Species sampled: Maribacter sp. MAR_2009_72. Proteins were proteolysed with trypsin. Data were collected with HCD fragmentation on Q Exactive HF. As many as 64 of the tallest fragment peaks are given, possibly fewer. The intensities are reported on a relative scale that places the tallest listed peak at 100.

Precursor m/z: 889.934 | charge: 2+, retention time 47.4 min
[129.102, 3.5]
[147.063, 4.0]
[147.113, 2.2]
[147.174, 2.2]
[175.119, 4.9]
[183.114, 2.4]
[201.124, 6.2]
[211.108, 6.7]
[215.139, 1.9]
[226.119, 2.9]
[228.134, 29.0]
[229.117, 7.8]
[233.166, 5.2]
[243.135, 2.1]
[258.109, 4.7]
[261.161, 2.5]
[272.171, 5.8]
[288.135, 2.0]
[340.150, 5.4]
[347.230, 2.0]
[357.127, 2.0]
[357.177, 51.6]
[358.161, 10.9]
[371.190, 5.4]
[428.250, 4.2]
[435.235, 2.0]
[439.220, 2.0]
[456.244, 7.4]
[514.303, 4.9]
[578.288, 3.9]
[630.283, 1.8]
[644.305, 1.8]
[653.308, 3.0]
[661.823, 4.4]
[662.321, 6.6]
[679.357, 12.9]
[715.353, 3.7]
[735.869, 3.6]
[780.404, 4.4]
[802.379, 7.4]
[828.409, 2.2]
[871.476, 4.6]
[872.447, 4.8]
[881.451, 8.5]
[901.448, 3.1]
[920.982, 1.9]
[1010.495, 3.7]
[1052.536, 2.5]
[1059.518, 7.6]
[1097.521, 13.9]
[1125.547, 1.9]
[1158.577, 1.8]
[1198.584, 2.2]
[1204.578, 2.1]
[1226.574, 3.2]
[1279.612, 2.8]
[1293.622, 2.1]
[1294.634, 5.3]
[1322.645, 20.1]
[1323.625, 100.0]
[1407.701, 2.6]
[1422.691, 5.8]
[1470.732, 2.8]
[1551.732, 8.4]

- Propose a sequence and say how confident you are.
  VQEVPQ(deam)SETTPFYPR
Conf.: 99%
Other candidates: -

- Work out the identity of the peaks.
  175.119 is y1 | 201.124 is EV-CO internal | 211.108 is b2-NH3 | 228.134 is b2 | 229.117 is EV internal | 258.109 is QE internal | 272.171 is y2 | 340.150 is b3-NH3 | 357.177 is b3 | 428.250 is a4 | 435.235 is y3 | 439.220 is b4-NH3 | 456.244 is b4 | 653.308 is y11-H2O^2 | 662.321 is y11^2 | 679.357 is y5 | 780.404 is y6 | 881.451 is y7 | 1010.495 is y8 | 1097.521 is y9 | 1226.574 is y10 | 1323.625 is y11 | 1422.691 is y12 | 1551.732 is y13